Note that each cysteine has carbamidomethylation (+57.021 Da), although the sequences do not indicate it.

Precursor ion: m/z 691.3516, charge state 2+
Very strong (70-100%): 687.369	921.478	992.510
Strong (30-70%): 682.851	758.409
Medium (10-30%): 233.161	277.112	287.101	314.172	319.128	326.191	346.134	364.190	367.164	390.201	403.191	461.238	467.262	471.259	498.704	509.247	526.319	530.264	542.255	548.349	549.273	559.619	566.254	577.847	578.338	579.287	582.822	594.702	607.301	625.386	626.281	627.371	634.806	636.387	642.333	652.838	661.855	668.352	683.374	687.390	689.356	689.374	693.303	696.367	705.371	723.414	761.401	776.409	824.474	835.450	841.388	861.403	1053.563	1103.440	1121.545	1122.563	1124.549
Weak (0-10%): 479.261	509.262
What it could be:
1) LFQ[+0.9840]AYAPVQTDK	very high, 99%
Modified residues: deamidation on Q3
Formula: C64H96N14O20
Precursor mass error: -2.8 ppm
Intensity explained: 39%
Backbone bonds with an ion: 6 of 11
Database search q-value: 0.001
Source protein: M16 family peptidase (CCNA_02661, A0A0H3CB39)
What each peak is:
- y8, 921.478
- y9, 992.510
- y6, 687.369
- y7, 758.409
- prec-NH3++, 682.851
- a2, 233.161
- y10, 1121.545
- b4, 461.238
- y11++, 634.806
- b3, 390.201

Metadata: The origin of the sample is Caulobacter vibrioides NA1000. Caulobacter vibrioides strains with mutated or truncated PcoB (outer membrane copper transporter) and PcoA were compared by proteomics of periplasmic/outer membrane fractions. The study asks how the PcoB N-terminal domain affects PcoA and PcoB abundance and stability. Sample conditions: strain: NA1000; medium: PYE. The protein sample was treated with trypsin for digestion. Data acquired on timsTOF Pro.